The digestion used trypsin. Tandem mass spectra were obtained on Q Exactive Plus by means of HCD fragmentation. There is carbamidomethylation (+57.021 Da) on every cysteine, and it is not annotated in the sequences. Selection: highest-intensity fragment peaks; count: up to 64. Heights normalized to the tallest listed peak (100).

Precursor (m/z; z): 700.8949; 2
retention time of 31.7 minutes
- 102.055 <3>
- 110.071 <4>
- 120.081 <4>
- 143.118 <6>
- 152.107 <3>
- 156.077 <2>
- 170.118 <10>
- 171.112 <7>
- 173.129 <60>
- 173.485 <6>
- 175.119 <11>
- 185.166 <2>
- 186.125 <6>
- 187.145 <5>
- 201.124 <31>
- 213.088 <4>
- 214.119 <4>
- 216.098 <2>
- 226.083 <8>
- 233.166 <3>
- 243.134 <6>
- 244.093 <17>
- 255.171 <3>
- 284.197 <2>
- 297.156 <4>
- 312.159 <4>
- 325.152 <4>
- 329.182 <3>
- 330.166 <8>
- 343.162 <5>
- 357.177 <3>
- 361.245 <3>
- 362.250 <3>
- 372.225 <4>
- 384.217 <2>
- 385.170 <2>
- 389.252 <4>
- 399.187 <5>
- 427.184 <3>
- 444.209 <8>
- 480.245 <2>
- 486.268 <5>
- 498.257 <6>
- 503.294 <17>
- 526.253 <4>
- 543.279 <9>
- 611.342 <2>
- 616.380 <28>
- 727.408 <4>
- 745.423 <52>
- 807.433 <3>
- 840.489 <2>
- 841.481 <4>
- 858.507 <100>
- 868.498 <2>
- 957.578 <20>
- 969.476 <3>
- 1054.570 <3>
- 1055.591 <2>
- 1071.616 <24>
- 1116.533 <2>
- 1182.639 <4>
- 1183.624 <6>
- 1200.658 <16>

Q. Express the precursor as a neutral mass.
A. It is 1399.775 Da, since (m/z − 1.00728) × 2 gives that value.

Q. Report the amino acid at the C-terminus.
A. That is arginine (R).

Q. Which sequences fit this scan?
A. SLENVLEINK[hydroxyisobutyryl]R
Match confidence: 0.90
Other contenders: none

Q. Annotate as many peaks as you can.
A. 102.055: immonium E | 173.129: a2 | 175.119: y1 | 186.125: NV-CO internal | 201.124: b2 | 214.119: NV internal | 216.098: EN-CO internal | 226.083: EN-H2O internal | 243.134: LE internal | 244.093: EN internal | 312.159: b3-H2O | 325.152: ENV-H2O internal | 329.182: NK[hydroxyisobutyryl] internal | 330.166: b3 | 343.162: ENV internal | 357.177: LEN internal | 372.225: y2-NH3 | 389.252: y2 | 427.184: b4-NH3 | 444.209: b4 | 486.268: y3-NH3 | 503.294: y3 | 526.253: b5-NH3 | 543.279: b5 | 616.380: y4 | 727.408: y5-H2O | 745.423: y5 | 840.489: y6-H2O | 841.481: y6-NH3 | 858.507: y6 | 957.578: y7 | 1071.616: y8 | 1182.639: y9-H2O | 1183.624: y9-NH3 | 1200.658: y9

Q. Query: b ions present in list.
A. b2, b3, b4 and b5.

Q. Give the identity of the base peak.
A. It is y6 at m/z 858.507: the last 6 residues (LEINKR), charge 1+.

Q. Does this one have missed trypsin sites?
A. Missed cleavages: none.